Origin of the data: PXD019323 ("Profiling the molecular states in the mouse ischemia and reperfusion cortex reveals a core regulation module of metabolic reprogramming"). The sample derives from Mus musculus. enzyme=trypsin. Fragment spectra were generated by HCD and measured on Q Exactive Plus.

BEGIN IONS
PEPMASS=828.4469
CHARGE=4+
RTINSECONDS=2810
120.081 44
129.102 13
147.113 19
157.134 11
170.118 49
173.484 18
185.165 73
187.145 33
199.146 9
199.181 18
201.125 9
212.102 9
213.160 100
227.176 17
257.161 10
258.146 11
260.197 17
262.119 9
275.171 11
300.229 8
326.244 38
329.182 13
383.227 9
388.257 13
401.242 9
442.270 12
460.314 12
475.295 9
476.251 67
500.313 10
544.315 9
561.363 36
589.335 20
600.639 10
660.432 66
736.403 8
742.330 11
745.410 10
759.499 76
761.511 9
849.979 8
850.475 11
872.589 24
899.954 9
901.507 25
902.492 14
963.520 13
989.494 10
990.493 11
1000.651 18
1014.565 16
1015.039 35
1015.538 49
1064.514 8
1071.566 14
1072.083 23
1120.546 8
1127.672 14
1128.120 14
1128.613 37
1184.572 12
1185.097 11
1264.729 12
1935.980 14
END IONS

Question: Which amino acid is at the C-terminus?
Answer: Lysine (K).

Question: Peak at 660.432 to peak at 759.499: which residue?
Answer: Measured gap 99.067 versus residue mass 99.068: a match to valine (V).

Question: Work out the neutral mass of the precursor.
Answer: Take the m/z, subtract 1.00728, multiply what remains by 4, and you get 3309.758 Da.

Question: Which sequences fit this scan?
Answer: FNK(+86.04)LFLNEDDKPHNPMVNAGAIVVTSLIK (0.90)

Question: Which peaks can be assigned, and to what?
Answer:
y7 759.499
b3 476.251
y6 660.432
immonium F 120.081
y5 561.363
y3²⁺ 187.145
y8 872.589
b4 589.335
y1 147.113
y10 1000.651
y2 260.197
y1-H2O 129.102
b20²⁺ 1184.572
y4 460.314
NK(+86.04)L internal 442.270
b14²⁺ 899.954
b2 262.119
VTSL internal 401.242
K(+86.04)LF internal 475.295
b5 736.403
b18²⁺ 1120.546

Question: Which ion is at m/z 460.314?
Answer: mz=460.314; ion=y4; description=the last 4 residues (SLIK), charge 1+